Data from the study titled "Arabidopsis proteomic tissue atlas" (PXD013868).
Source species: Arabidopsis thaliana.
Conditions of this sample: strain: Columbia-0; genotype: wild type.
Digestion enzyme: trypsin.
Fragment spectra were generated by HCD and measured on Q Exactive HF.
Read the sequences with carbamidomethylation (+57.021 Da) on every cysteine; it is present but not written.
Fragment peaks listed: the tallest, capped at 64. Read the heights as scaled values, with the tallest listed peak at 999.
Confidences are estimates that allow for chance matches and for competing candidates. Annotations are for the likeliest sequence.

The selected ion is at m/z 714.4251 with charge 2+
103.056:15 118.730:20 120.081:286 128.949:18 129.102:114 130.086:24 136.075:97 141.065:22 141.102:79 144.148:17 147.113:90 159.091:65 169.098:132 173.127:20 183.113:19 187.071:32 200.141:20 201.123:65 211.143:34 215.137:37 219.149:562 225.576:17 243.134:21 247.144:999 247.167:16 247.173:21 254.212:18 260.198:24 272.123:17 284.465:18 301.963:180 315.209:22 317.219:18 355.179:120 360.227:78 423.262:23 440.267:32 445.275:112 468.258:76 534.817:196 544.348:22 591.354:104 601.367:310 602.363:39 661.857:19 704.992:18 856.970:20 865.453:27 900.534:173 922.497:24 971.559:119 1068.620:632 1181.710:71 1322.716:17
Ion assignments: y_1 at 147.113 | y_2 at 260.198 | y_3 at 317.219 | y_5 at 445.275 | y_6 at 544.348 | y_7 at 601.367 | y_9 at 900.534 | y_10 at 971.559 | y_11 at 1068.620 | y_11++ at 534.817 | y_12 at 1181.710 | y_12++ at 591.354 | b_2 at 247.144 | b_3 at 360.227 | y_1-H2O at 129.102 | y_1-NH3 at 130.086 | a_2 at 219.149 | int(PA-CO) at 141.102 | int(PA) at 169.098 | int(LP) at 211.143 | int(PAW) at 355.179 | int(LPAW) at 468.258 | immonium F at 120.081 | immonium W at 159.091
Assignment: FVLPAWLGVGAGLK - 99%
Modified residues: none
Molecular formula: C71H110N16O15
Mass error: +1.4 ppm
Intensity explained: 83%
Bond coverage: 10 of 13
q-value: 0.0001